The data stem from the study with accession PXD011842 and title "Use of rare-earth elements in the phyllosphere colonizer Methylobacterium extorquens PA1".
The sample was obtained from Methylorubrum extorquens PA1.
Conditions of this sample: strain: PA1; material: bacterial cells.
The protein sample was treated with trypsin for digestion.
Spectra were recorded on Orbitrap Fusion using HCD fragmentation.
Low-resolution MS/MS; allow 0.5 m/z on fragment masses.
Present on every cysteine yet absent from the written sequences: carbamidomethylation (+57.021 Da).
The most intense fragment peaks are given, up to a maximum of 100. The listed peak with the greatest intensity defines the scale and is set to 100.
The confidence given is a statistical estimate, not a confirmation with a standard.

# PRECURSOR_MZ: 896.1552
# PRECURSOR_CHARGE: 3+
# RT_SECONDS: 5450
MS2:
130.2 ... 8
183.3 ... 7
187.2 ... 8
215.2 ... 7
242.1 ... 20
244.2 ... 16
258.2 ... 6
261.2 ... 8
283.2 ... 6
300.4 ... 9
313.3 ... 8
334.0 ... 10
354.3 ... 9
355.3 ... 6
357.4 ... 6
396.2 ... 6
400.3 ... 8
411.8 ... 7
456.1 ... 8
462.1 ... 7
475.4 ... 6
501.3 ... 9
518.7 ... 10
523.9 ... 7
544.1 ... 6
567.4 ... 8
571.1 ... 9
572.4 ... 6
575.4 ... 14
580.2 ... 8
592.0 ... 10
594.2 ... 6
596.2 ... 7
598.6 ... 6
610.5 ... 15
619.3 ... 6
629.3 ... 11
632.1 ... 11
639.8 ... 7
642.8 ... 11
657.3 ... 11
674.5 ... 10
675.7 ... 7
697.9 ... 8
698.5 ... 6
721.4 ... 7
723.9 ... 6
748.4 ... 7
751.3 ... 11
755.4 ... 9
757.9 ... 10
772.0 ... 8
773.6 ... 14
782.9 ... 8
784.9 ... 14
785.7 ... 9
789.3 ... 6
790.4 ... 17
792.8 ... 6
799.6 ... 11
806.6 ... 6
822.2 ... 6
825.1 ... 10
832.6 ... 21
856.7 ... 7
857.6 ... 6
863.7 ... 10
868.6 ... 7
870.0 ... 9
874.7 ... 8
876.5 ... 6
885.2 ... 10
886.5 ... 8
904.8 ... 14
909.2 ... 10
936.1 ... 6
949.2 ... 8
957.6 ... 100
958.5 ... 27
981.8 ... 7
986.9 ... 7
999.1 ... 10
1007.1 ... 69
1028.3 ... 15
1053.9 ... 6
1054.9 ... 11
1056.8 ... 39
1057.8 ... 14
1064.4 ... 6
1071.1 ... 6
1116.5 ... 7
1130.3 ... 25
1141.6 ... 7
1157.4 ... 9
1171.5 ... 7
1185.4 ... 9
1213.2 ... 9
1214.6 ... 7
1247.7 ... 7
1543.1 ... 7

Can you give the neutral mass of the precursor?
Take the m/z, subtract 1.00728, multiply what remains by 3, and you get 2685.444 Da.

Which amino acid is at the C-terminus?
K (lysine).

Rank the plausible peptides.
GELQFVVPSQVVVEFKDGAVSVQPK
P(correct): 99%

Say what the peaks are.
y1-NH3 = 130.2, b2 = 187.2, y2 = 244.2, b3 = 300.4, y3-H2O = 354.3, b5 = 575.4, b12²⁺ = 642.8, y6 or b6-NH3 = 657.3, b6 = 674.5, b7-H2O = 755.4, b7 = 773.6, b16-H2O²⁺ = 885.2, y17²⁺ = 909.2, b9 or y18²⁺ = 957.6, y19²⁺ = 1007.1, y20²⁺ = 1056.8, y21²⁺ = 1130.3, y22-H2O²⁺ = 1185.4, b23-H2O²⁺ = 1213.2